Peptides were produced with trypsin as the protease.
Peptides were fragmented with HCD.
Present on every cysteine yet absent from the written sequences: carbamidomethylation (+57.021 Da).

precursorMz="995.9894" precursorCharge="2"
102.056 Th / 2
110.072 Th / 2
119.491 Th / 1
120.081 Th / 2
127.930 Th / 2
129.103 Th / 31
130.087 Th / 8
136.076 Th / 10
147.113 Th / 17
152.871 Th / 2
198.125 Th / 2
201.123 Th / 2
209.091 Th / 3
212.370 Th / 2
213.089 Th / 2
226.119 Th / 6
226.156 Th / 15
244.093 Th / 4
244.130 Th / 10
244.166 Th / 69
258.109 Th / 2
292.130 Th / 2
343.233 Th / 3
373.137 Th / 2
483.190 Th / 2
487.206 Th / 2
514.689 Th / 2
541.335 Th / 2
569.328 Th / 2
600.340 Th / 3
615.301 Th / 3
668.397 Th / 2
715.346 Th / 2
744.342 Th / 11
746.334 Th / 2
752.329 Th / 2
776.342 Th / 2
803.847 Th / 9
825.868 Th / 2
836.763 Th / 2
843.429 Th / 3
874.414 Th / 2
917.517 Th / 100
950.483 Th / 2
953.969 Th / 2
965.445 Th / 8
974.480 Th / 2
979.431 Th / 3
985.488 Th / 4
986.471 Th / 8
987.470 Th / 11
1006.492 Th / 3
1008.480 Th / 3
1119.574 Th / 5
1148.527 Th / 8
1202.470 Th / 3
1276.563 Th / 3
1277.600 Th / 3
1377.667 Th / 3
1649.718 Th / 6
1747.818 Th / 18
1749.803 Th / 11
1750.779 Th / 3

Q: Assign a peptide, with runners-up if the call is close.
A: KN[+0.9840]EELEQLYQDQEVPK
Certainty: 95%
Runners-up: none

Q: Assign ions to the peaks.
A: imm E (102.056); y1-H2O (129.103); y1-NH3 (130.087); imm Y (136.076); y1 (147.113); b2-H2O (226.119); y2-H2O (226.156); internal QD (244.093); b2 (244.130); y2 (244.166); internal EQ (258.109); internal YQ (292.130); y3 (343.233); internal DQE (373.137); internal N[+0.9840]EEL (487.206); y5 (600.340); b5 (615.301); b6 (744.342); y7 (843.429); b14++ (874.414); b8 (985.488); prec-NH3++ (987.470); y8 (1006.492); y9 (1119.574); b14 (1747.818)

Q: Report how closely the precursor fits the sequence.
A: The m/z calculates to 995.9838, so the error is +5.6 ppm.

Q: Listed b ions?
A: b2, b5, b6, b8 and b14.